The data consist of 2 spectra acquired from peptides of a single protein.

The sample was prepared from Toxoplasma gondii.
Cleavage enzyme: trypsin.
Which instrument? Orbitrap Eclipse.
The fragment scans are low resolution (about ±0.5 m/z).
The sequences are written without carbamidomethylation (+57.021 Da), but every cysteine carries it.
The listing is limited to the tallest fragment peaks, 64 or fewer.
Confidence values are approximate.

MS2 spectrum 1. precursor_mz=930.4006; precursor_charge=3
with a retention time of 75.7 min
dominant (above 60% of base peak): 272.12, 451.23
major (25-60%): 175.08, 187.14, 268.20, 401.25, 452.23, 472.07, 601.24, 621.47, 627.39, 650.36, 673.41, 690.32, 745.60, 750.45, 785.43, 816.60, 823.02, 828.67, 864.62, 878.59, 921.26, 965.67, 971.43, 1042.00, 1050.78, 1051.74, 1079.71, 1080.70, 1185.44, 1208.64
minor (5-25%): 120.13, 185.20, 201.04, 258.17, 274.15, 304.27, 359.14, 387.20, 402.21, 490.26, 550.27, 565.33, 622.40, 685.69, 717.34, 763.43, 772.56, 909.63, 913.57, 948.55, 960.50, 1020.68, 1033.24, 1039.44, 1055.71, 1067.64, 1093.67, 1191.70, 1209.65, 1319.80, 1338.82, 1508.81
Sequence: ESSDAEAPCTFSGLEENSQEAVFER (confident)
Peak annotations: y1 (175.08), y3 (451.23), y4 (550.27), y5 (621.47), y6 (750.45), y7 (878.59), y8 (965.67), y9 (1079.71), y10 (1208.64), y18++ (1050.78), b5 (490.26), b7 (690.32), b19++ (1020.68), y8-NH3 (948.55), y10-NH3 (1191.70), y11-H2O (1319.80), y13-H2O++ (745.60), b4-H2O (401.25), b6-H2O (601.24), y2 or b3 (304.27), imm(F) (120.13), y3 iso1 (452.23), y5 iso1 (622.40), y9 iso1 (1080.70), y10 iso1 (1209.65)

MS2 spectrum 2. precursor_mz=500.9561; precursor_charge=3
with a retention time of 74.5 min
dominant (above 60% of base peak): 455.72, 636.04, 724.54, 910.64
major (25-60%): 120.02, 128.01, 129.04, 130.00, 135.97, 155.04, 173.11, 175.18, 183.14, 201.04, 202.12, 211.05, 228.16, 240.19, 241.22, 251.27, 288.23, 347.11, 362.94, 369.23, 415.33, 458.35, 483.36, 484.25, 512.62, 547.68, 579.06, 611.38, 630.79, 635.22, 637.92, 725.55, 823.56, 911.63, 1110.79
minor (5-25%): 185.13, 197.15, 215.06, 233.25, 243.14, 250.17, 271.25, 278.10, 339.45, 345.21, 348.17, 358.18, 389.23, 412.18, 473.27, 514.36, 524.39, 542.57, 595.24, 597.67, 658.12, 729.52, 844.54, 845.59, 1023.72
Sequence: INYSLSVLSHVIR (confident)
Peak annotations: y1 (175.18), y2 (288.23), y4 (524.39), y5 (611.38), y6 (724.54), y6++ (362.94), y7 (823.56), y7++ (412.18), y8 (910.64), y8++ (455.72), y9 (1023.72), y9++ (512.62), y10 (1110.79), b2 (228.16), b7++ (389.23), y2-NH3 (271.25), y3-H2O (369.23), imm(Y) (135.97), y6 iso1 (725.55), y8 iso1 (911.63)

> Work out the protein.
Kinesin motor domain-containing protein (TGME49_319710, S8FCV8).

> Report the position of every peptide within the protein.
ESSDAEAPCTFSGLEENSQEAVFER (93-117), INYSLSVLSHVIR (402-414).

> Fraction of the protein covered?
covered=38; length=1316 residues; coverage=3%